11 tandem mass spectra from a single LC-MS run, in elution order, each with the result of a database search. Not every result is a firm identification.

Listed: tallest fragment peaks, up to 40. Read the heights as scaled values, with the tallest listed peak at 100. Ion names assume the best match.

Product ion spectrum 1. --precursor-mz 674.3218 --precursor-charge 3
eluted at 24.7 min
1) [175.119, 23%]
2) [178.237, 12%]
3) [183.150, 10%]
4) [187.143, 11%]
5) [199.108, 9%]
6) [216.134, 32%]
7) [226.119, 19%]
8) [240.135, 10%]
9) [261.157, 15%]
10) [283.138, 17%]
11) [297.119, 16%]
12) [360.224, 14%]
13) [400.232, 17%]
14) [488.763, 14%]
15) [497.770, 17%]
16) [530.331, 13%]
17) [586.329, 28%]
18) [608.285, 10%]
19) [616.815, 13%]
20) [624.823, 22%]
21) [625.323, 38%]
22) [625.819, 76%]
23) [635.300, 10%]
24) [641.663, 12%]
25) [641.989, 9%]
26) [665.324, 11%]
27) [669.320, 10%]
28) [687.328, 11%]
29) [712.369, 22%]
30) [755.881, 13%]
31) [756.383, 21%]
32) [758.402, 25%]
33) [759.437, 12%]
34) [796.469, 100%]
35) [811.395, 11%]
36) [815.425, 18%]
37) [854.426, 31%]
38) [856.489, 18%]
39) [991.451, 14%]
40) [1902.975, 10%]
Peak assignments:
y8: 796.469
b2: 216.134
y18-H3PO4 2+: 854.426
y6: 586.329
y1: 175.119
y15 2+: 712.369
y16 2+ isotope: 756.383
int PGA: 226.119
y4: 400.232
y16 2+: 755.881
prec-H3PO4 3+: 641.663
y17-NH3 2+: 811.395
b14-H3PO4 2+: 669.320
b2-NH3: 199.108
Proposed peptides:
  SKS(ph)QSSGSSATHPISVPGAR [80%]
  SKSQS(ph)SGSSATHPISVPGAR [5%]
  another sequence or form [15%]
Protein match: Insulin receptor substrate 2 (Irs2, P81122)

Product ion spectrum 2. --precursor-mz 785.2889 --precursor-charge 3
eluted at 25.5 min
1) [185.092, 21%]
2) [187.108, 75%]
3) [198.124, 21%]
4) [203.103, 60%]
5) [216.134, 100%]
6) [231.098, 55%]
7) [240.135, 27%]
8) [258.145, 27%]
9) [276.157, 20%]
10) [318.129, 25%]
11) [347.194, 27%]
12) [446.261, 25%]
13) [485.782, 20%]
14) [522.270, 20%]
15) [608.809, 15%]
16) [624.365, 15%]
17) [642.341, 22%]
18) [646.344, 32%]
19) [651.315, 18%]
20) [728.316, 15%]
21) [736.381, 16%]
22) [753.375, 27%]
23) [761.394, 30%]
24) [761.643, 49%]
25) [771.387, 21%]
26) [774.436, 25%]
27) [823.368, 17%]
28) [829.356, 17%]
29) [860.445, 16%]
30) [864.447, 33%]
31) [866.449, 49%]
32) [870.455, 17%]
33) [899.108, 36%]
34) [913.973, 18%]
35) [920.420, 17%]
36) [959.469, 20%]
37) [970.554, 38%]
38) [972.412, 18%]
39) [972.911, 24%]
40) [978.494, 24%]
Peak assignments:
a2: 187.108
y4: 522.270
y5: 651.315
y7: 823.368
y8: 920.420
Proposed peptides:
  DVGT(ph)EPRSDDDS(ph)PGDESYPR [30%]
  DVGTEPRS(ph)DDDS(ph)PGDESYPR [20%]
  DVGT(ph)EPRS(ph)DDDSPGDESYPR [5%]
  another sequence or form [45%]

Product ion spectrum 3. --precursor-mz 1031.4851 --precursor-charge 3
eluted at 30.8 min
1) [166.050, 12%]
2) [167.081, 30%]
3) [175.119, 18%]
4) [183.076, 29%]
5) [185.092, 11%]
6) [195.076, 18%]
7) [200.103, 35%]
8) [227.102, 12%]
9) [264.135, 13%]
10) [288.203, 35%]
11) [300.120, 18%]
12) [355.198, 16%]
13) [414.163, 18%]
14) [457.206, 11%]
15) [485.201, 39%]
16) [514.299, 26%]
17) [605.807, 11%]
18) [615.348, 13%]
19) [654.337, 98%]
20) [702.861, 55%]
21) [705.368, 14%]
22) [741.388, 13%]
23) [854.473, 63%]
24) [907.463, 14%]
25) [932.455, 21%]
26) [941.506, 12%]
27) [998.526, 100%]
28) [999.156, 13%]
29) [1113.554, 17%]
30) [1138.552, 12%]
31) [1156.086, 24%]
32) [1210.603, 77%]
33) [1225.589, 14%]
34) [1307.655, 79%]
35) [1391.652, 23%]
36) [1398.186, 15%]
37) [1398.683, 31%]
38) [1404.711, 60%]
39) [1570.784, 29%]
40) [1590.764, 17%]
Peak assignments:
y10: 998.526
y13 2+: 654.337
y13: 1307.655
y12: 1210.603
y8: 854.473
y14: 1404.711
y14 2+: 702.861
int PSDNA: 485.201
y2: 288.203
b2: 200.103
y28-H3PO4 2+ isotope: 1398.683
int PS-H2O: 167.081
b2-NH3: 183.076
y16-H3PO4: 1570.784
y4: 514.299
y23-H3PO4 2+: 1156.086
int PSDN: 414.163
y1: 175.119
int PSD: 300.120
y11: 1113.554
b16-H3PO4: 1590.764
int PEK: 355.198
y28-H3PO4 2+: 1398.186
y5: 615.348
y9: 941.506
int PE: 227.102
y12 2+: 605.807
int PS: 185.092
Proposed peptides:
  AQPSDNAPEKGNKSPS(ph)PPPDGSPAATPEIR [50%]
  AQPSDNAPEKGNKS(ph)PSPPPDGSPAATPEIR [35%]
Protein match: Myc box-dependent-interacting protein 1 (Bin1, O08539)

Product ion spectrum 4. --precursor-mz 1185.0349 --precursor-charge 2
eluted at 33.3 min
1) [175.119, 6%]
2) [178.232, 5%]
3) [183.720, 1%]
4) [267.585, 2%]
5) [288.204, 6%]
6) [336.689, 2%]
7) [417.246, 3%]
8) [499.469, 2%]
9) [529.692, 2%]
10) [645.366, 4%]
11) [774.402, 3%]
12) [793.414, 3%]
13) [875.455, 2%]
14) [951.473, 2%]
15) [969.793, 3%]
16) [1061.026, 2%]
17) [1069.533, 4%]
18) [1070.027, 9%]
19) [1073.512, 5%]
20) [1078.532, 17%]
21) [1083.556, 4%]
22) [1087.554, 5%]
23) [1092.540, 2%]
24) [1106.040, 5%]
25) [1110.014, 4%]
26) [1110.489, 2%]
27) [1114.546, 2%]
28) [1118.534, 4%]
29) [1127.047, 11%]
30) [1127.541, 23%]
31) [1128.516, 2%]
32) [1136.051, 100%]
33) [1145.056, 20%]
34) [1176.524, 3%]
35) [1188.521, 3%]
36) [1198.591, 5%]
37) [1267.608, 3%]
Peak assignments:
prec-H3PO4 2+: 1136.051
y18 2+: 1127.541
y18-H3PO4 2+: 1078.532
y1: 175.119
y2: 288.204
y9-H3PO4: 1073.512
b10: 1198.591
b9: 1083.556
y5: 645.366
y18-H2O 2+: 1118.534
b11-H3PO4: 1267.608
y6: 774.402
y3: 417.246
y10-H3PO4: 1188.521
y13-H3PO4 2+: 793.414
prec-NH3 2+: 1176.524
y7: 875.455
Proposed peptides:
  DQQGQELKRDS(ph)ETEVEELR [95%]
Precursor error: +0.4 ppm | Protein match: Oxidation resistance protein 1 (Oxr1, Q4KMM3)

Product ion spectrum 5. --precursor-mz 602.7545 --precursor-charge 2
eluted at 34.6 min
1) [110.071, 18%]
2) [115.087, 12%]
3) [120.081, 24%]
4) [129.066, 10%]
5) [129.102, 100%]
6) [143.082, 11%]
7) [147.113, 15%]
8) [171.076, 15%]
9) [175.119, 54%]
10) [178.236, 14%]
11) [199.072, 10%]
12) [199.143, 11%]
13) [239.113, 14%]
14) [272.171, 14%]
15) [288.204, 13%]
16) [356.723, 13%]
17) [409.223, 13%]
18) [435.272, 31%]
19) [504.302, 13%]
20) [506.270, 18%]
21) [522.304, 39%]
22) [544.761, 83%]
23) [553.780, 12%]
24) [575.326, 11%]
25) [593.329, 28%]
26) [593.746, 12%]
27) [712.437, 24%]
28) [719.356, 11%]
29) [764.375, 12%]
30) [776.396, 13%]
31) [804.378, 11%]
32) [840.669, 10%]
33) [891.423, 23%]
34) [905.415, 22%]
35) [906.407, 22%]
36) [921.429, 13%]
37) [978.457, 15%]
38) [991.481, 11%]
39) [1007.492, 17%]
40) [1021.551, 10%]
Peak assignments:
y1: 175.119
y4: 522.304
y3: 435.272
imm(F): 120.081
y9-H3PO4: 978.457
y2: 288.204
prec-H2O 2+: 593.746
y5-H2O: 575.326
b2-NH3: 199.072
Proposed peptides:
  QSDS(ph)NASFLR [80%]
  QSDSNAS(ph)FLR [20%]

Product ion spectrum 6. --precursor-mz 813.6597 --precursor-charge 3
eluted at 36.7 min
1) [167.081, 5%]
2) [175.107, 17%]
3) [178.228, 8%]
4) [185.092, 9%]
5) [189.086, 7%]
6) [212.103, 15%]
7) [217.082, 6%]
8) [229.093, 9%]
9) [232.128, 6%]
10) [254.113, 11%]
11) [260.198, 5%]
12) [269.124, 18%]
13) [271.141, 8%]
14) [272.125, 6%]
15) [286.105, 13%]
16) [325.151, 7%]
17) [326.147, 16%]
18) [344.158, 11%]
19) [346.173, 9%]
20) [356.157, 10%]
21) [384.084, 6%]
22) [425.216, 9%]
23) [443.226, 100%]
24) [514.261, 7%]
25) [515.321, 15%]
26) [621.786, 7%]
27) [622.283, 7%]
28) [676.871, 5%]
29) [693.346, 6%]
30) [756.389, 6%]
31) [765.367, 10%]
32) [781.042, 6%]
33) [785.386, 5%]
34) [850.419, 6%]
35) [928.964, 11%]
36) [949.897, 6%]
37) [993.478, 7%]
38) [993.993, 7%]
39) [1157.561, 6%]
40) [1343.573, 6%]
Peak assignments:
y6: 443.226
int PGGG: 269.124
y2: 175.107
int PGGGG: 326.147
int PGG: 212.103
b3-H3PO4: 286.105
int PSS-H2O: 254.113
int PS: 185.092
y5: 346.173
int GGGG: 229.093
y4-H2O: 271.141
a2: 189.086
y7: 514.261
y3: 232.128
b17-H3PO4 2+: 949.897
b2: 217.082
int PSS: 272.125
b3: 384.084
int PS-H2O: 167.081
y10: 785.386
Proposed peptides:
  SES(ph)PTC(cam)KSC(cam)KS(ph)ELPSSAPGGGGV [35%]
  SES(ph)PTC(cam)KS(ph)C(cam)KSELPSSAPGGGGV [25%]
  SES(ph)PT(ph)C(cam)KSC(cam)KSELPSSAPGGGGV [10%]
  SES(ph)PTC(cam)KSC(cam)KSELPS(ph)SAPGGGGV [5%]
  another sequence or form [25%]

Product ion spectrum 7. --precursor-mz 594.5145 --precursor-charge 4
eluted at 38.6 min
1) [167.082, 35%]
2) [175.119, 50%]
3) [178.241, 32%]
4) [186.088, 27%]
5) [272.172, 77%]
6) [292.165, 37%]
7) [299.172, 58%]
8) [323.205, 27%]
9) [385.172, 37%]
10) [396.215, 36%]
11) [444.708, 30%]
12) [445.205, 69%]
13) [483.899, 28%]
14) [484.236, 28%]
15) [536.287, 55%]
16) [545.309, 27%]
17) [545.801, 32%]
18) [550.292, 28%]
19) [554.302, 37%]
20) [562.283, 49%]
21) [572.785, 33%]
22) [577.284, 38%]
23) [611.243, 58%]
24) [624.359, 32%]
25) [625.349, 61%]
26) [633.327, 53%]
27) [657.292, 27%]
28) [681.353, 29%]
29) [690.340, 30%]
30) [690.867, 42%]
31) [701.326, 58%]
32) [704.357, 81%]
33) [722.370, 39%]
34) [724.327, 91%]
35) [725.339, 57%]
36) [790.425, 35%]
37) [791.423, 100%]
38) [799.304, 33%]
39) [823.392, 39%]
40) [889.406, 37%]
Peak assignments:
b7: 724.327
y2: 272.172
b6: 611.243
y7-H3PO4: 701.326
y1: 175.119
b8: 823.392
y7: 799.304
Proposed peptides:
  TDHGAEIVYKS(ph)PVVSGDTS(ph)PR [55%]
  TDHGAEIVYKS(ph)PVVSGDT(ph)SPR [15%]
  TDHGAEIVYKS(ph)PVVS(ph)GDTSPR [15%]
  another sequence or form [15%]
Protein match: Microtubule-associated protein tau (Mapt, P10637)

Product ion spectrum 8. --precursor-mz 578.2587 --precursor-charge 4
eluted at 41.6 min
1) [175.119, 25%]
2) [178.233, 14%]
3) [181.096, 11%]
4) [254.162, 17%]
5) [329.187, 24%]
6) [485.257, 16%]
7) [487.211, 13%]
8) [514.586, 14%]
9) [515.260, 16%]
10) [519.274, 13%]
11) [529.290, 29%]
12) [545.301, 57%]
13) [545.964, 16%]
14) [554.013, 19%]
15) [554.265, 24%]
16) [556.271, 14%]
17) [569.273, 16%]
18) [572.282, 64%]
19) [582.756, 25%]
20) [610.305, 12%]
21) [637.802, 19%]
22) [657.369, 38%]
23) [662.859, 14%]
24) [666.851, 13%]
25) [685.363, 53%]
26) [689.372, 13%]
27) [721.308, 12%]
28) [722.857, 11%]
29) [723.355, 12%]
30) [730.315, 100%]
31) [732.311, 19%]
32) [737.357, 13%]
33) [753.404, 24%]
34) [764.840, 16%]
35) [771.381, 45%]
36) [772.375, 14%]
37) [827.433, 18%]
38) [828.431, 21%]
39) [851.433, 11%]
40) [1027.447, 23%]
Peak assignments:
y4: 572.282
y1: 175.119
y9 2+: 582.756
b6-NH3: 554.265
y8: 1027.447
y5: 732.311
y3: 485.257
y13-H3PO4 2+: 764.840
Proposed peptides:
  GSRVNGLPS(ph)PTHSAHC(cam)SFYR [75%]
  GSRVNGLPSPT(ph)HSAHC(cam)SFYR [10%]
  another sequence or form [15%]
Protein match: Serine/threonine-protein kinase DCLK1 (Dclk1, Q9JLM8)

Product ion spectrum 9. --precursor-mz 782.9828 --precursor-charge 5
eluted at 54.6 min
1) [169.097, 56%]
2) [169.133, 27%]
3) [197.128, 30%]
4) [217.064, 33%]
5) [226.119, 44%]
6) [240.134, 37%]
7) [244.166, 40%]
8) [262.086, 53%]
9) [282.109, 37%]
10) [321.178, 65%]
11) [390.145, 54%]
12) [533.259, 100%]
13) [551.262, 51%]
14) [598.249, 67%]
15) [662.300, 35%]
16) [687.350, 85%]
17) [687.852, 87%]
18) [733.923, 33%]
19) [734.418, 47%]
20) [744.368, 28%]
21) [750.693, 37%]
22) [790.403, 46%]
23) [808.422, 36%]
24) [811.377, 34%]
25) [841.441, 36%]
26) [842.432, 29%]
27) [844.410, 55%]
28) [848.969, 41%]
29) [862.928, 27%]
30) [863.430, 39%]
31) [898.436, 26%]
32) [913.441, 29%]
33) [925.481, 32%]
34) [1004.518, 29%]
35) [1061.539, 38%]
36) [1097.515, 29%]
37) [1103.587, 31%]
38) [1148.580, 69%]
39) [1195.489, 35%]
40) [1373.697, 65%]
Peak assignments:
y5: 533.259
y13 2+ isotope: 687.852
y13 2+: 687.350
y11: 1148.580
y3: 321.178
y13: 1373.697
int PA: 169.097
b3: 390.145
b2: 262.086
y7: 790.403
int PQ: 226.119
y10: 1061.539
y22 3+: 808.422
b7-H2O: 841.441
y6: 662.300
y9: 1004.518
b13-H3PO4 2+: 744.368
Proposed peptides:
  M(ox)NQLLSRT(ph)PALS(ph)PQRPLTTQQPQSGTLKEPDSSK [30%]
  M(ox)NQLLS(ph)RTPALS(ph)PQRPLTTQQPQSGTLKEPDSSK [25%]
  M(ox)NQLLS(ph)RT(ph)PALSPQRPLTTQQPQSGTLKEPDSSK [15%]
  another sequence or form [30%]

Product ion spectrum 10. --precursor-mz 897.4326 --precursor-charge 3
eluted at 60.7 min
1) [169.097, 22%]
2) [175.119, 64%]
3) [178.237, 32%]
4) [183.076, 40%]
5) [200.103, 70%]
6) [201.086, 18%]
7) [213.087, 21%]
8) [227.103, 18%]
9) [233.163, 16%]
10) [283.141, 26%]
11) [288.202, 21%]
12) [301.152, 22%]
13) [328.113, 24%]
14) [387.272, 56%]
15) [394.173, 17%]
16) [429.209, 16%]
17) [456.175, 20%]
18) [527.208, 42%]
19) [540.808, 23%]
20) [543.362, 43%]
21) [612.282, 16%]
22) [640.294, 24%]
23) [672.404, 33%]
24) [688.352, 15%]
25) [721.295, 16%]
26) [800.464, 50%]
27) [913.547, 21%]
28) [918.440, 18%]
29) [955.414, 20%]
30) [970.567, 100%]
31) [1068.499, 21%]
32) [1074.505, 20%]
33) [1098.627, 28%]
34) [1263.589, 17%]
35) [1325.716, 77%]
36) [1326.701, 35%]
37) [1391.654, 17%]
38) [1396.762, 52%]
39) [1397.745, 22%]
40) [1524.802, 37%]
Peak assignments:
y9: 970.567
y13-H3PO4: 1325.716
b2: 200.103
y1: 175.119
y3: 387.272
y14-H3PO4: 1396.762
y7: 800.464
y5: 543.362
int PDDQA: 527.208
b2-NH3: 183.076
y15-H3PO4: 1524.802
y6: 672.404
y10: 1098.627
b3-H2O: 283.141
int PDDQAI: 640.294
int PDD: 328.113
y10-H2O 2+: 540.808
b3: 301.152
y8: 913.547
b10: 1068.499
int PD: 213.087
int QPDD: 456.175
y20-NH3 2+: 1074.505
b9: 955.414
b4: 429.209
Proposed peptides:
  AQTQPDDQAIQAGS(ph)TQGLQEGVLVR [65%]
  AQTQPDDQAIQAGST(ph)QGLQEGVLVR [30%]
Protein match: A-kinase anchor protein 5 (Akap5, D3YVF0)

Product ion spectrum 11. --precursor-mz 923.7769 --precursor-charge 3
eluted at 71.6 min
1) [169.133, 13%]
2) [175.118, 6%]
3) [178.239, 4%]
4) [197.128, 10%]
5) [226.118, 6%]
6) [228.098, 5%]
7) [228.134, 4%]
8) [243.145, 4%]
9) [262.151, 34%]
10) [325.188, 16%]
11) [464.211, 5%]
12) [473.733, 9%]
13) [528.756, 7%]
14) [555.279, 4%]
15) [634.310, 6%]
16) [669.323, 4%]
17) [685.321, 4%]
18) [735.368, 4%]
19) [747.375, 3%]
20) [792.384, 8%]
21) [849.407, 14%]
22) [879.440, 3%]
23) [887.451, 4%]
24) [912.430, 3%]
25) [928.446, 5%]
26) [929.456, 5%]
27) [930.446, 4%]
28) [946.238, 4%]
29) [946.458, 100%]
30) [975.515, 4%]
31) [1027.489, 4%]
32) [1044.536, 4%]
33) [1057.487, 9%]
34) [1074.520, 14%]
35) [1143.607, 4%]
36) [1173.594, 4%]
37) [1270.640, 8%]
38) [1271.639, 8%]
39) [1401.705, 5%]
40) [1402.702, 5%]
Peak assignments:
y10: 946.458
y2: 262.151
int PVQ: 325.188
y9: 849.407
y11: 1074.520
int PV-CO: 169.133
int PV: 197.128
y10 2+: 473.733
y11-NH3: 1057.487
y13 isotope: 1271.639
y13: 1270.640
y8: 792.384
y11-H2O 2+: 528.756
y6: 634.310
y1: 175.118
int QP: 226.118
y10-H2O isotope: 929.456
b13-H3PO4 isotope: 1402.702
b13-H3PO4: 1401.705
y10-H2O: 928.446
y4: 464.211
b3-H2O: 228.098
b11-H3PO4: 1143.607
b9: 975.515
int LN: 228.134
b10-H3PO4: 1044.536
int NK: 243.145
y7: 735.368
y12: 1173.594
b16 2+: 912.430
Proposed peptides:
  ASSLNFLNKS(ph)VEEPVQPGGTGLSDSR [55%]
  ASS(ph)LNFLNKSVEEPVQPGGTGLSDSR [25%]
  AS(ph)SLNFLNKSVEEPVQPGGTGLSDSR [20%]
Protein match: Kinesin light chain (Klc2, Q91YS4)

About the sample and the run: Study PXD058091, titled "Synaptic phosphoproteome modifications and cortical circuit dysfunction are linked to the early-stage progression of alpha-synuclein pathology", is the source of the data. The biological source of the sample is Mus musculus. Recorded for this sample: strain: C57; material: sensorimotor cortex homogenate; treatment: monomeric alpha-synuclein (control); time: 3 months post-injection; extract: phosphopeptide enrichment (PolyMAC). Digestion was done with trypsin. Instrument and fragmentation method: Orbitrap Fusion Lumos, HCD.